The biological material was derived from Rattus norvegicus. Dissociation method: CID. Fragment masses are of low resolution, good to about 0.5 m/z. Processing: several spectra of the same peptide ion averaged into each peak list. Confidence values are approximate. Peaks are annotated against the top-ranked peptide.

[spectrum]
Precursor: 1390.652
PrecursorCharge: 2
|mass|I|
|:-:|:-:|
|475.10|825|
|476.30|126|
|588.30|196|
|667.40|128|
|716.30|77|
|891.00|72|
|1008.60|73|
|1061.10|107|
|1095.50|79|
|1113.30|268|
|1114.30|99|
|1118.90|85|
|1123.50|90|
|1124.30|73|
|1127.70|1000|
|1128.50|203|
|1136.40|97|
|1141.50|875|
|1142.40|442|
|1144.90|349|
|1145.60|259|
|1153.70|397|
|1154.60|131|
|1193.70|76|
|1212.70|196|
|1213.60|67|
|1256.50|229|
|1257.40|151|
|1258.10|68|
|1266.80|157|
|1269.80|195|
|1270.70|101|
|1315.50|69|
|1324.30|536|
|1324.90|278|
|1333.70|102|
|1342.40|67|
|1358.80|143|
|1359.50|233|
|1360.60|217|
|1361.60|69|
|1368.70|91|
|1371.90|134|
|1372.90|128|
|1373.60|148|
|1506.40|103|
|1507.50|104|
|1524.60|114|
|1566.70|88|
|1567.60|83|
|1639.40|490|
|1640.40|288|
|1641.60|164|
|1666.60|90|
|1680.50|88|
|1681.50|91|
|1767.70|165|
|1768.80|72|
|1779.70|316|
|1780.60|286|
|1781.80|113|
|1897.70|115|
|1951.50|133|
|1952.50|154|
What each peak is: y4 at 475.10, y4 isotope at 476.30, y5 at 588.30, y6 at 716.30, y10-H2O at 1123.50, y10-H2O isotope at 1124.30, y19++ at 1127.70, y10 at 1141.50, y10 isotope at 1142.40, b20++ at 1153.70, y21++ at 1212.70, y11 at 1256.50, y11 isotope at 1257.40, y22++ at 1269.80, b23++ at 1324.30, b12-H2O at 1359.50, b12-H2O isotope at 1360.60, b13 at 1524.60, y13 at 1566.70, y13 isotope at 1567.60, y15 at 1767.70, y15 isotope at 1768.80
Proposed peptides:
1) ELNGLPIM(ox)ESNYFDPSKIQLPEDD (prob. 0.99)
Chemical formula: C122H186N28O44S
Theoretical neutral mass: 2779.2898 Da
Bonds covered: 11 of 23
Order not shown by the fragments: E1-L2, G4-L5, P6-E9, S10-N11, Y12-F13, P15-I18, P21-D23